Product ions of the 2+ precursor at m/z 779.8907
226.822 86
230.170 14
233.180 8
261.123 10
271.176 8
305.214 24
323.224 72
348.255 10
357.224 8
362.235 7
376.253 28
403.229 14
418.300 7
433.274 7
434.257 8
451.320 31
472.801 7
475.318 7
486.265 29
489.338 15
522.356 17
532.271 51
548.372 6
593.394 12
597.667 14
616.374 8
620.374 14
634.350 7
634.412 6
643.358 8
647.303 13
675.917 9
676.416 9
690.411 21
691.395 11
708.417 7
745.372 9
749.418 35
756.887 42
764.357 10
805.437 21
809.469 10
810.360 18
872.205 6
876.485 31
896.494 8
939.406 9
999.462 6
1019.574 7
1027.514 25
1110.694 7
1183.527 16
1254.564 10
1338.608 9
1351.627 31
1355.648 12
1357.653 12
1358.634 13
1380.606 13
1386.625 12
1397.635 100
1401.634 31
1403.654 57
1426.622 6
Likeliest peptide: (+304.21)-ALMEYDES(+27.99)LR, good, 90%
Precursor error: -0.1 ppm
Share of listed intensity explained: 24%
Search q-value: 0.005
Order not shown by the fragments: S8-R10
Ion assignments:
226.822 86 unknown
230.170 14 unknown
233.180 8 unknown
261.123 10 unknown
271.176 8 y2-NH3
305.214 24 whole tag
323.224 72 unknown
348.255 10 a1
357.224 8 unknown
362.235 7 unknown
376.253 28 b1
403.229 14 y3
418.300 7 unknown
433.274 7 unknown
434.257 8 unknown
451.320 31 unknown
472.801 7 unknown
475.318 7 unknown
486.265 29 unknown
489.338 15 b2
522.356 17 unknown
532.271 51 y4
548.372 6 unknown
593.394 12 unknown
597.667 14 unknown
616.374 8 unknown
620.374 14 b3
634.350 7 unknown
634.412 6 unknown
643.358 8 unknown
647.303 13 y5
675.917 9 unknown
676.416 9 unknown
690.411 21 unknown
691.395 11 unknown
708.417 7 unknown
745.372 9 unknown
749.418 35 b4
756.887 42 unknown
764.357 10 unknown
805.437 21 unknown
809.469 10 unknown
810.360 18 y6
872.205 6 unknown
876.485 31 unknown
896.494 8 unknown
939.406 9 y7
999.462 6 unknown
1019.574 7 unknown
1027.514 25 b6
1110.694 7 unknown
1183.527 16 y9
1254.564 10 unknown
1338.608 9 unknown
1351.627 31 unknown
1355.648 12 unknown
1357.653 12 unknown
1358.634 13 unknown
1380.606 13 unknown
1386.625 12 unknown
1397.635 100 unknown
1401.634 31 unknown
1403.654 57 unknown
1426.622 6 unknown

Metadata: The digest was prepared with trypsin. The data come from Orbitrap Fusion Lumos.